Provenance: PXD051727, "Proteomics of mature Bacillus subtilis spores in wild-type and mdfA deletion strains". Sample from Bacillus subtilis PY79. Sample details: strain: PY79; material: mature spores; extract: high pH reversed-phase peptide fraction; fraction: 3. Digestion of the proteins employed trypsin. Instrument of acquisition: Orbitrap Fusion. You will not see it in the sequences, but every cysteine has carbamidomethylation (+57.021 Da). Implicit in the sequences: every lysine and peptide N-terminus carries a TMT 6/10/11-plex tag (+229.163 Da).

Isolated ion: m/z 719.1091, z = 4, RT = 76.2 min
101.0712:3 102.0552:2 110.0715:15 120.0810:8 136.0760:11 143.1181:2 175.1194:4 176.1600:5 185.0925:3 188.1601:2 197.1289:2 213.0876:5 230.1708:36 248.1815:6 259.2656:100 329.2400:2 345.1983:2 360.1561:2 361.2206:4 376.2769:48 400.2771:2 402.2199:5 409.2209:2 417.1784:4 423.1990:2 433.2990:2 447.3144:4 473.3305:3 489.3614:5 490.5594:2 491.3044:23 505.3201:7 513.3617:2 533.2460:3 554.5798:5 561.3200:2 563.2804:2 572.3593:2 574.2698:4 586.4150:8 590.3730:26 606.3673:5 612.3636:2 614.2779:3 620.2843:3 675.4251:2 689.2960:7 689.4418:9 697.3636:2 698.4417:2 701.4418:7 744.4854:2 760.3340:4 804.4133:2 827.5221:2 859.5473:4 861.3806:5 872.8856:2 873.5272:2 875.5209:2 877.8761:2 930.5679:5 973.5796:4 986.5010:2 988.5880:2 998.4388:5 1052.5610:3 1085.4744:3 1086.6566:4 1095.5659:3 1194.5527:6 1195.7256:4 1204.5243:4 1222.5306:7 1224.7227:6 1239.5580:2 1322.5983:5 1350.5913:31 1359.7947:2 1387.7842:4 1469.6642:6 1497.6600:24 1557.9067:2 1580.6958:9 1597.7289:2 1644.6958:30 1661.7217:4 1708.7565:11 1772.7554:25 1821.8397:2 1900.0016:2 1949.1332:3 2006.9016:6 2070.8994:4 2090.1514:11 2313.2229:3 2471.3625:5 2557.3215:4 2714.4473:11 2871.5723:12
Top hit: DNDDATHSHQFM(ox)QIEGLVVDK
P(correct): 99%
Could also be: none close
PTMs: oxidation on M12; Formula: C117[13C]8H195N31[15N]2O42S; Calculated mass: 2872.4067 Da; Precursor error: +0.2 ppm; Explained intensity: 51%; Backbone bonds with an ion: 18 of 20; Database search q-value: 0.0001; From protein: Phenylalanine--tRNA ligase alpha subunit (pheS, P17921); Measured neutral mass: 2872.407 Da
Peak identities:
* 101.0712 = imm Q
* 102.0552 = imm E
* 110.0715 = imm H
* 120.0810 = imm F
* 230.1708 = cleaved tag
* 345.1983 = b1
* 376.2769 = y1
* 491.3044 = y2
* 572.3593 = y3-H2O
* 574.2698 = b3
* 590.3730 = y3
* 606.3673 = y9-H2O 2+
* 689.2960 = b4
* 689.4418 = y4
* 760.3340 = b5
* 859.5473 = y6
* 861.3806 = b6
* 877.8761 = b13-H2O 2+
* 988.5880 = y7
* 998.4388 = b7
* 1085.4744 = b8
* 1204.5243 = b9-H2O
* 1222.5306 = b9
* 1322.5983 = a10
* 1350.5913 = b10
* 1469.6642 = a11
* 1497.6600 = b11
* 1580.6958 = b12-CH4SO
* 1644.6958 = b12
* 1708.7565 = b13-CH4SO
* 1772.7554 = b13
* 1821.8397 = b14-CH4SO